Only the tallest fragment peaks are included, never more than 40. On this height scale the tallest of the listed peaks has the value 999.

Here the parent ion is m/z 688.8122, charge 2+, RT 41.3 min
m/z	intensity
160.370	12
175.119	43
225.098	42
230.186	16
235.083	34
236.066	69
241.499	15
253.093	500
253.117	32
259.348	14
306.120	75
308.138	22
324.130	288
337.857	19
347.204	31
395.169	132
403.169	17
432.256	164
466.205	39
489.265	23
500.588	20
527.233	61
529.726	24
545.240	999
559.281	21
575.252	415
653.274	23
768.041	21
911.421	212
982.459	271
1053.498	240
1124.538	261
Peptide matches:
- DHAAAGGSYDTGVR, fairly high, 90%
Formula: C56H85N19O22; Precursor mass error: -1.3 ppm; Intensity explained: 55%; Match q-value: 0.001; Observed mass: 1375.610 Da; Stretches of unproven order: D1-H2, G6-D10, T11-V13
What each peak is:
253.093 b_2+
324.130 b_3+
982.459 y_10+
1124.538 y_12+
1053.498 y_11+
911.421 y_9+
432.256 y_4+
395.169 b_4+
306.120 b_3-H2O+
175.119 y_1+
225.098 a_2+
466.205 b_5+
235.083 b_2-H2O+

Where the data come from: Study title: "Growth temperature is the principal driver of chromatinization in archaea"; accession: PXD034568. Sample details: organism: Methanomassiliicoccus luminyensis; strain: DSM 25720; material: cells; extract: whole cell extract; time: 10 days growth. The protein sample was treated with trypsin for digestion. Precursors were fragmented using HCD; instrument: Q Exactive.